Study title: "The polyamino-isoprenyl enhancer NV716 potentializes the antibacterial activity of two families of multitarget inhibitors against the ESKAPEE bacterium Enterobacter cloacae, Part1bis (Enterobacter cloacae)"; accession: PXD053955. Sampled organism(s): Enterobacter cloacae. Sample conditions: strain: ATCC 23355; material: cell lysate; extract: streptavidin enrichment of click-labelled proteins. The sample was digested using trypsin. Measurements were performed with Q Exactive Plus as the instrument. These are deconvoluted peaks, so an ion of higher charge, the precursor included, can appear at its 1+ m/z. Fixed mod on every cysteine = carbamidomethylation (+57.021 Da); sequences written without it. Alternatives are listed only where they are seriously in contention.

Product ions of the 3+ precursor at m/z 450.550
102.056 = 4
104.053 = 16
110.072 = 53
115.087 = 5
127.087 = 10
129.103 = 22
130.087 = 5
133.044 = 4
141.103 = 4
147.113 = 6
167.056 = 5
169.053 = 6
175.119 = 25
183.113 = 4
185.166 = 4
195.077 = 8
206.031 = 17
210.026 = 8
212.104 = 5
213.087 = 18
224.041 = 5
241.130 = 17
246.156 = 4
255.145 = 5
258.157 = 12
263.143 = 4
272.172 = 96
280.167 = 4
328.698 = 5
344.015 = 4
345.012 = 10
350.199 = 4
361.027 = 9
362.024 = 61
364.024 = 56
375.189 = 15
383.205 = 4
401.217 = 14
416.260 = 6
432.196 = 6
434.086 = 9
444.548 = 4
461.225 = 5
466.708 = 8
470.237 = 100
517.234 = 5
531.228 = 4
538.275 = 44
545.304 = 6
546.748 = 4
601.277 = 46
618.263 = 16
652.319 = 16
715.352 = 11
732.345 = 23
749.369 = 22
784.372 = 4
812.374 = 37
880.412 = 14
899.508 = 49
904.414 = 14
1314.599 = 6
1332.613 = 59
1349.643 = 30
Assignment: TRPDMPNHEPR - 99%
Modified residues: none
Molecular formula: C55H88N20O18S
Bond coverage: 8 of 10
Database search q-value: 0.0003
Stretches of unproven order: T1-R2, P3-D4
Fragment matches: 102.056 immonium E, 104.053 immonium M, 110.072 immonium H, 175.119 y1, 212.104 PN internal, 213.087 PD internal, 241.130 b2-NH3, 255.145 y2-NH3, 258.157 b2, 272.172 y2, 375.189 y6 2+, 383.205 y3-H2O, 401.217 y3, 432.196 y7-NH3 2+, 444.548 precursor-H2O 3+, 466.708 b8-NH3 2+, 470.237 b4, 531.228 b9-NH3 2+, 538.275 y4, 546.748 y9 2+, 601.277 b5, 652.319 y5, 732.345 y6-NH3, 749.369 y6, 812.374 b7, 880.412 y7, 1349.643 precursor